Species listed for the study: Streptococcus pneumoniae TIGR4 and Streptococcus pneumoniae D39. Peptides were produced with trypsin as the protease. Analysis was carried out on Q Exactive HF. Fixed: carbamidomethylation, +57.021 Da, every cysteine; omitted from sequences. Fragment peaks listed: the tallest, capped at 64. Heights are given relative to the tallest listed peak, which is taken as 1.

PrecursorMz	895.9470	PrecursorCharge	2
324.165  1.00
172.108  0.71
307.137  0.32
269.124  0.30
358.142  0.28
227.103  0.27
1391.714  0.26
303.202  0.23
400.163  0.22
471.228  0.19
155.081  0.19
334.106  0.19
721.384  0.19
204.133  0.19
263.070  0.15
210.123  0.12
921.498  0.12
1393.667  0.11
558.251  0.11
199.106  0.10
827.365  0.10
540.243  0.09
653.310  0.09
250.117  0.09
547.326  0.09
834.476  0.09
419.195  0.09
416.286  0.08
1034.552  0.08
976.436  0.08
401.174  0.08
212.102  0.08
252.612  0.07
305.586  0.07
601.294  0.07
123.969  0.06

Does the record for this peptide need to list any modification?
None.

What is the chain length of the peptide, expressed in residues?
Peptide length = 18 residues.

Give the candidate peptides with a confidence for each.
GGPGMPEMLSLSSMIVGK
Chance of being right: 99%
Alternative assignments: none

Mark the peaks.
y2	204.133
b3	212.102
b4	269.124
y3	303.202
internal MPE	358.142
b5	400.163
y4	416.286
internal LSSM	419.195
internal PEML	471.228
y5	547.326
y7	721.384
y8	834.476
y9	921.498
y13	1391.714

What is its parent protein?
Dihydroxy-acid dehydratase (ilvD, Q04I44, Streptococcus pneumoniae), residues 442 to 459.

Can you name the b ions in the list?
b3, b4 and b5.

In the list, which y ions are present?
y2, y3, y4, y5, y7, y8, y9 and y13.